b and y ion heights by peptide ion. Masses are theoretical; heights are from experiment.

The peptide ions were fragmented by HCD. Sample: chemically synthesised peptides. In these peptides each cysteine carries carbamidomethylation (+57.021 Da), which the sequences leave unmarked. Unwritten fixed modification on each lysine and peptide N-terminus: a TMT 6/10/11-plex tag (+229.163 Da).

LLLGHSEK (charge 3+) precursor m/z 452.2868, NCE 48
343.254 100 b1
376.276 27 y1
456.338 77 b2
505.318 14 y2
569.422 23 b3
592.350 24 y3
626.444 22 b4

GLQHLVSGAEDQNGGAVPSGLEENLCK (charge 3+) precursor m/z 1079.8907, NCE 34
287.192 3 b1
333.200 20 b4^2
376.276 25 y1
389.742 19 b5^2
400.276 6 b2
439.276 12 b6^2
446.742 2 y5^2
482.793 5 b7^2
511.303 9 b8^2
528.334 29 b3
536.306 35 y2
546.822 8 b9^2
611.343 12 b10^2
649.390 18 y3
665.393 46 b4
668.857 27 b11^2
688.358 11 y10^2
732.886 15 b12^2
763.433 25 y4
773.411 9 y12^2
778.477 47 b5
789.907 11 b13^2
818.418 19 b14^2
846.929 24 b15^2
877.546 54 b6
882.447 9 b16^2
892.476 32 y5
964.578 13 b7
1021.519 29 y6
1092.636 12 b9
1134.603 6 y7
1191.624 14 y8
1221.679 12 b10
1278.656 11 y9
1336.706 19 b11
1375.709 100 y10
1464.764 4 b12
1474.777 6 y11
1692.850 4 b15
1763.887 4 b16

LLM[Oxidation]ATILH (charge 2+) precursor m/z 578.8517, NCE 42
156.077 100 y1
269.161 17 y2
343.254 16 b1
456.338 23 b2
603.374 12 b3
674.411 10 b4
775.459 15 b5
888.543 3 b6